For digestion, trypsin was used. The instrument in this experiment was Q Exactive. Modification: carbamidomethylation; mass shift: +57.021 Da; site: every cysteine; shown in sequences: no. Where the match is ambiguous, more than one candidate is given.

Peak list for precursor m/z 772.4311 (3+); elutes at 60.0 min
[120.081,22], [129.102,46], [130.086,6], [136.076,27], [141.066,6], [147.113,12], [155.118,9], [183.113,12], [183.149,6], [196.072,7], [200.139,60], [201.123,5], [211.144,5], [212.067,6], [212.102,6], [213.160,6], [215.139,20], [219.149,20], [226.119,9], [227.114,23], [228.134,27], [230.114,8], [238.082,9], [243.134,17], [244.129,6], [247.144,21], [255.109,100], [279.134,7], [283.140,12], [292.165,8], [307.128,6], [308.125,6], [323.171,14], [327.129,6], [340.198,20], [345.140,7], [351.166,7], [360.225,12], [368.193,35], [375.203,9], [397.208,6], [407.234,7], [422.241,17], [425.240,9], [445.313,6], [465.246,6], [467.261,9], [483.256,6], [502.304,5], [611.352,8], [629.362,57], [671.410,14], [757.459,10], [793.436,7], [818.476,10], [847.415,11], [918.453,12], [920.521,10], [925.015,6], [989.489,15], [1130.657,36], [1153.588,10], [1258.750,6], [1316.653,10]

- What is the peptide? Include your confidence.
  [+26.0157]-NNLVFVQTDKPIYKPGQTVK
Chance of being right: 0.85

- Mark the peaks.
  imm(F) (120.08); y1-H2O (129.10); y1-NH3 (130.09); imm(Y) (136.08); b1 (141.07); y1 (147.11); internal TV-H2O (183.11); internal PI-CO (183.15); internal NL-CO (200.14); internal TV (201.12); internal PI (211.14); internal QT-H2O (212.10); internal LV (213.16); internal VF-CO (219.15); a2 (227.11); internal NL (228.13); internal QT (230.11); b2-NH3 (238.08); internal DK (244.13); internal VF (247.14); b2 (255.11); internal PGQ (283.14); internal YK (292.17); internal QTD-H2O (327.13); a3 (340.20); internal QTD (345.14); b3-NH3 (351.17); internal LVF (360.23); b3 (368.19); internal FVQ (375.20); b4 (467.26); internal PGQTV (483.26); internal KPIY (502.30); y6-H2O (611.35); y6 (629.36); y7 (757.46); y14-NH3++ (793.44); y8 (920.52); y16++ (925.02); y10 (1130.66); y11 (1258.75)

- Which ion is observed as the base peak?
  What appears at m/z 255.109 is b2, namely the first 2 residues (NN), charge 1+.

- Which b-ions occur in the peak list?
  b1, b2, b3 and b4.

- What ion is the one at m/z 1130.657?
  The peak at m/z 1130.657 is the ion y10, which here means the last 10 residues (PIYKPGQTVK), charge 1+.

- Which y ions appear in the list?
  y1, y6, y7, y8, y10, y11 and y16.